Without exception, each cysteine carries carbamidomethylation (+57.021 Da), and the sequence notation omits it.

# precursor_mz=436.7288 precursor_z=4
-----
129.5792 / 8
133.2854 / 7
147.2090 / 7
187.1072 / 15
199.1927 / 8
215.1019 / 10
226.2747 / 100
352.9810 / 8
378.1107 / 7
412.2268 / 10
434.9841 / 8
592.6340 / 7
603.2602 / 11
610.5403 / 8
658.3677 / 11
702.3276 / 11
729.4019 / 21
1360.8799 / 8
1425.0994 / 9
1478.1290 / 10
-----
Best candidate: SKEEEVVDVAFVHQK
ID confidence: 0.90
Modifications: none
Formula: C77H122N20O26
Share of listed intensity explained: 22%
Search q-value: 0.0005
From protein: Uncharacterized protein (CHLRE_16g657550v5, A0A2K3CTA4)
Residues: 552-566
Protein's organism: Chlamydomonas reinhardtii
Neutral mass: 1742.886 Da
Residues the ladder does not order: S1-E5, V7-V9, F11-V12, H13-K15
Fragment matches:
m/z 412.23: y3
m/z 603.26: b5
m/z 658.37: y5
m/z 702.33: b6
m/z 729.40: y6

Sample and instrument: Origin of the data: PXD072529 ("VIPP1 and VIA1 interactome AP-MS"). Species listed for the study: Synechocystis sp. PCC 6803 and Chlamydomonas reinhardtii. Recorded for this sample: extract: co-immunoprecipitation eluate, in-gel trypsin digest. The proteins underwent trypsin digestion. Fragmented by HCD.